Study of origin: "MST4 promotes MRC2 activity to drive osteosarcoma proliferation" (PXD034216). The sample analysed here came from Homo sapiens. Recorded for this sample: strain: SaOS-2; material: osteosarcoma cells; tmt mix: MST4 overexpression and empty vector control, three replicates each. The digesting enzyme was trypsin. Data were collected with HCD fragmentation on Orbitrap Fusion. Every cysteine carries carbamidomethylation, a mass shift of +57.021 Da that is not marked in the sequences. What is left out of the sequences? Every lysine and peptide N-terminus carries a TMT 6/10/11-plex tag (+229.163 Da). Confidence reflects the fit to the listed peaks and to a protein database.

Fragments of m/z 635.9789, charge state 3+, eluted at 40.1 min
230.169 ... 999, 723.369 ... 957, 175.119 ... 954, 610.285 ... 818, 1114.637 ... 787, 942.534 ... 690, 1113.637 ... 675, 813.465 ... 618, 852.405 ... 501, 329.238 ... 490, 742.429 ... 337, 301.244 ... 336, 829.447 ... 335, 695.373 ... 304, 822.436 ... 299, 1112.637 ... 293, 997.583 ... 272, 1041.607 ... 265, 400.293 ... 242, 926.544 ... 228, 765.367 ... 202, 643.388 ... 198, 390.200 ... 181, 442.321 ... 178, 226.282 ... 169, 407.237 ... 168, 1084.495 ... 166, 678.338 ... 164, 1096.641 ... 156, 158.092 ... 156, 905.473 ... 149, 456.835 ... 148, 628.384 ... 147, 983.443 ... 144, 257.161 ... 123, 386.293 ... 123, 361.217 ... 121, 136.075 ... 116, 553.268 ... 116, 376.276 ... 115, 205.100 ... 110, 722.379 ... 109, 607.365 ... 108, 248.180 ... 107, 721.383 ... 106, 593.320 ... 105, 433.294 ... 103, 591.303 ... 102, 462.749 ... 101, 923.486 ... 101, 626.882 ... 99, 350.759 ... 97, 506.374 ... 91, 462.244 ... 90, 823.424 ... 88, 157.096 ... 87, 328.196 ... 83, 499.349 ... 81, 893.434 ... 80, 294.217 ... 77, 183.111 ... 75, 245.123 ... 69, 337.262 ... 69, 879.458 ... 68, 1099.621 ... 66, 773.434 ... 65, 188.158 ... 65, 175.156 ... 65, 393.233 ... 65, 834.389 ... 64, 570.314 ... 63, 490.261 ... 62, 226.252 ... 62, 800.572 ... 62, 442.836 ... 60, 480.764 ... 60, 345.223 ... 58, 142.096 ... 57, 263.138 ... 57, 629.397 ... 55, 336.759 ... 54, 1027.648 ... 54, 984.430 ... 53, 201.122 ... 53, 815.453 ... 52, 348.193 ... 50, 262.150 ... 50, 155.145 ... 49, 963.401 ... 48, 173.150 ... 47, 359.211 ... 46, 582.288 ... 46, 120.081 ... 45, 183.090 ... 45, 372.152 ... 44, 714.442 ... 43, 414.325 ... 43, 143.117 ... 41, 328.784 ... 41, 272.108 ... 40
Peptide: CYGIVTMSSSTEVSR (99%)
Modifications: only the fixed ones; Calculated monoisotopic mass: 1904.9175 Da; Precursor error: -1.4 ppm; Bonds covered: 14 of 14; Observed mass: 1904.915 Da
Peak annotations:
mz,ion
230.169,whole tag
723.369,b4
175.119,y1
610.285,b3
852.405,y8
695.373,a4
822.436,b5
765.367,y7
390.200,b1
1084.495,y10
678.338,y6
158.092,y1-NH3
905.473,b6-H2O
983.443,y9
361.217,y3
136.075,immonium Y
553.268,b2
591.303,y5
923.486,b6
245.123,y2-NH3
834.389,y8-H2O
490.261,y4
262.150,y2
582.288,a3